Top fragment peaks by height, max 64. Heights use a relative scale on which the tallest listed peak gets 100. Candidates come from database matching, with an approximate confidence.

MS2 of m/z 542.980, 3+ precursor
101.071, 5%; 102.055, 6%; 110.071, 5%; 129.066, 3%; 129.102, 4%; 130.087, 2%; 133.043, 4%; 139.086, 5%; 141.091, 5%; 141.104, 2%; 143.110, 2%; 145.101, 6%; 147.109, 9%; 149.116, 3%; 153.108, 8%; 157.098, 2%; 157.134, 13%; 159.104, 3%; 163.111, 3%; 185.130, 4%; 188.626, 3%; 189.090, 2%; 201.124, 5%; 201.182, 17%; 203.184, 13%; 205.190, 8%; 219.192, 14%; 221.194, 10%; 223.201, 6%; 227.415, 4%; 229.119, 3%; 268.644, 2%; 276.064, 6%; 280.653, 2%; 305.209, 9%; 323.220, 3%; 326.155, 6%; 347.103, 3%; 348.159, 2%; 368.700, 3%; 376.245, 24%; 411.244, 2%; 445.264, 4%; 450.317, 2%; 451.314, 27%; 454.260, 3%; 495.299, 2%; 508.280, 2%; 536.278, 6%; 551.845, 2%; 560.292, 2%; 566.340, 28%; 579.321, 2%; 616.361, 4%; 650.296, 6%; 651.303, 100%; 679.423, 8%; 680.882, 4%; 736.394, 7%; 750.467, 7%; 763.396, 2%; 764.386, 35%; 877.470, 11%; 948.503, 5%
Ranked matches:
1) [iTRAQ8plex]-AC[Carbamidomethyl]DILAIDK[iTRAQ8plex] (confidence 99%)
Elemental formula: C57[13C]14H123N17[15N]2O21S
Theoretical neutral mass: 1625.9272 Da
Order not fixed by the main ion series: none
Fragment matches: 133.043 imm C(cam) | 276.064 int C[Carbamidomethyl]D | 305.209 tag ion | 376.245 b1 | 451.314 y1 | 508.280 a2 | 536.278 b2 | 566.340 y2 | 651.303 b3 | 679.423 y3 | 736.394 a4 | 750.467 y4 | 764.386 b4 | 877.470 b5 | 948.503 b6

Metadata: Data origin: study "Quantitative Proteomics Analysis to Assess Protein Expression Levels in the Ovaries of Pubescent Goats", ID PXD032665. Organism of origin: Capra hircus. Conditions of this sample: strain: Anhui white goat; material: ovary; itraq mix: prepubertal and pubertal ovaries. The proteins had been digested by trypsin. MS used: Q Exactive HF.